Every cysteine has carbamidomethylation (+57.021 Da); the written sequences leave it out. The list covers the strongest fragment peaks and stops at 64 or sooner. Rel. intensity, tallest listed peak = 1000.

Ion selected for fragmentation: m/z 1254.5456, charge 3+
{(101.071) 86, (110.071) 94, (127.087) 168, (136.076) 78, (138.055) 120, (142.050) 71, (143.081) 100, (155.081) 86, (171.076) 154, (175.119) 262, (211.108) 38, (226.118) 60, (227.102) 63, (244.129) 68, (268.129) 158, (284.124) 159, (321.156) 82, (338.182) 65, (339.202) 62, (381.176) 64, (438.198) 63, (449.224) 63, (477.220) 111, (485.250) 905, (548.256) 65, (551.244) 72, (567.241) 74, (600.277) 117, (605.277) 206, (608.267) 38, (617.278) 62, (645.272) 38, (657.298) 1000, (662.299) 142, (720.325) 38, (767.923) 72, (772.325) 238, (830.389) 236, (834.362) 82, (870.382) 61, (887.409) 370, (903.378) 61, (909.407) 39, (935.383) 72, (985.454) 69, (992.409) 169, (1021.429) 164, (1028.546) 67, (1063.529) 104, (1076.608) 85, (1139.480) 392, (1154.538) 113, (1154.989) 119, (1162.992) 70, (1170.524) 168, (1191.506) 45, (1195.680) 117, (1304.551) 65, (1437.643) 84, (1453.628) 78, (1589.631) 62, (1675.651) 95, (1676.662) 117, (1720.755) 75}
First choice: GPQGHQGPAGP(ox)P(ox)GPP(ox)GP(ox)P(ox)GPP(ox)GVSGGGYDFGYDGDFYR
P(correct): 30%
Runners-up: GPQGHQGPAGPP(ox)GP(ox)P(ox)GP(ox)P(ox)GPP(ox)GVSGGGYDFGYDGDFYR (30%); GPQGHQGPAGP(ox)P(ox)GP(ox)P(ox)GPP(ox)GPP(ox)GVSGGGYDFGYDGDFYR (10%); another sequence or form (30%)
Ions assigned (first sequence): [(101.071, "imm Q"), (110.071, "imm H"), (127.087, "a2"), (136.076, "imm Y"), (143.081, "int GP(ox)-CO"), (155.081, "b2"), (171.076, "int GP(ox)"), (175.119, "y1"), (211.108, "int PP(ox)"), (226.118, "int PQ"), (227.102, "int P(ox)P(ox)"), (244.129, "int GVS"), (268.129, "int P(ox)GP"), (284.124, "int GP(ox)P(ox)"), (321.156, "y2-NH3"), (338.182, "y2"), (381.176, "int P(ox)P(ox)GP"), (438.198, "int P(ox)GPP(ox)G"), (449.224, "a5"), (477.220, "b5"), (485.250, "y3"), (548.256, "b12-H2O++"), (551.244, "int P(ox)P(ox)GPP(ox)G"), (600.277, "y4"), (605.277, "b6"), (645.272, "b7-NH3"), (657.298, "y5"), (662.299, "b7"), (772.325, "y6"), (830.389, "b9"), (870.382, "b10-NH3"), (887.409, "b10"), (909.407, "b20++"), (935.383, "y7"), (992.409, "y8"), (1021.429, "y19++"), (1139.480, "y9"), (1162.992, "y22++"), (1170.524, "b13"), (1191.506, "y23++"), (1437.643, "b16"), (1675.651, "y15"), (1676.662, "y15 13C"), (1720.755, "b19")]

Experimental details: The sample material stems from Homo sapiens. The sample: material: normal palmar fascia explant tissue; clinical group: normal (carpal tunnel surgery control). Peptides were generated by digestion with trypsin. What were the spectra measured on? Q Exactive.